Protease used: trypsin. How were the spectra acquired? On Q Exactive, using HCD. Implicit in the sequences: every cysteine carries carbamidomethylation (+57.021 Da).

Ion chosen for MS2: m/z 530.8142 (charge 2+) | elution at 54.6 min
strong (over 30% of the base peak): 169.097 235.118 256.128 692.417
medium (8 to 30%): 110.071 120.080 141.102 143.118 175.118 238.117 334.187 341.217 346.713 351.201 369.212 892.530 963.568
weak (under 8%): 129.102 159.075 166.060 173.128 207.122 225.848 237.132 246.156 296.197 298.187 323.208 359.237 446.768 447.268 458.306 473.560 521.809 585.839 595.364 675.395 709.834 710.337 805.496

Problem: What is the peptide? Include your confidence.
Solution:
1. PASIPHVIAR [99%]

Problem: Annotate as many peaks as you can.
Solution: 175.118 y1, 246.156 y2, 359.237 y3, 458.306 y4, 595.364 y5, 298.187 y5++, 692.417 y6, 346.713 y6++, 805.496 y7, 892.530 y8, 446.768 y8++, 963.568 y9, 169.097 b2, 256.128 b3, 369.212 b4, 675.395 y6-NH3, 238.117 b3-H2O, 351.201 b4-H2O, 141.102 a2, 341.217 a4, 521.809 prec-H2O++, 159.075 internal AS, 207.122 internal PH-CO, 235.118 internal PH, 237.132 internal HV, 334.187 internal PHV, 447.268 internal IPHV, 110.071 imm(H)

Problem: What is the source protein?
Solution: Actin-related protein 8 (ACTR8, Q9H981), residues 68 to 77.

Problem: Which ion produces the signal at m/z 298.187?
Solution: m/z 298.187 is labelled y5++, which refers to the last 5 residues (HVIAR), charge 2+.

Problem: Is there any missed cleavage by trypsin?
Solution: No, none.

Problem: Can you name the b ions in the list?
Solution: b2, b3 and b4.